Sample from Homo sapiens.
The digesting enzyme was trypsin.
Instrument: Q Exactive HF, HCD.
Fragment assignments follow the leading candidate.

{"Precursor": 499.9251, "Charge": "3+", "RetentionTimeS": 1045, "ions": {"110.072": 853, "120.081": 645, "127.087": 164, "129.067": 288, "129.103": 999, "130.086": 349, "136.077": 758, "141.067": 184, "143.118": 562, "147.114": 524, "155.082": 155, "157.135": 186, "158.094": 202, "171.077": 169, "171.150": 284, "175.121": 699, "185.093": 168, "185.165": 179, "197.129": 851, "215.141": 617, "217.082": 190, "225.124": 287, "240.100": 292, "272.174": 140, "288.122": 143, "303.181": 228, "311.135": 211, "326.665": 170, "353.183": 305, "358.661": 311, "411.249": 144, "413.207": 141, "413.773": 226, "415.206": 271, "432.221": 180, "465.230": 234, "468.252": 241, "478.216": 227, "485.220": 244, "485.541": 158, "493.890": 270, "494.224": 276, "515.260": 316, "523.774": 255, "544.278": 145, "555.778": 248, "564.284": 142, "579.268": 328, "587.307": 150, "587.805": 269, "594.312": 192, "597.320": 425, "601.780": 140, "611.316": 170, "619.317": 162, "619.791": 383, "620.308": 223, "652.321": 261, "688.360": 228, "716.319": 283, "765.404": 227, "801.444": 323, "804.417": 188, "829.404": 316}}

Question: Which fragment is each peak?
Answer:
m/z 175.121: y1
m/z 303.181: y2
m/z 432.221: y3
m/z 579.268: y4
m/z 716.319: y5
m/z 358.661: y5++
m/z 829.404: y6
m/z 415.206: y6++
m/z 564.284: y9++
m/z 158.094: y1-NH3
m/z 515.260: y4-CH4SO
m/z 326.665: y5-CH4SO++
m/z 555.778: y9-NH3++
m/z 619.317: y10-H2O++
m/z 619.791: y10-NH3++
m/z 225.124: b2-H2O
m/z 353.183: b3-H2O
m/z 652.321: b6-NH3
m/z 765.404: b7-NH3
m/z 215.141: a2
m/z 110.072: Imm-H

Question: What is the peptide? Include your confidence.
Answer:
1. ELQQAVLHM[+15.9949]EQR: 0.99

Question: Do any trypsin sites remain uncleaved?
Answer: There are none.

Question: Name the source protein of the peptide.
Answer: Nucleobindin-1 (NUCB1, Q02818), residues 388 to 399.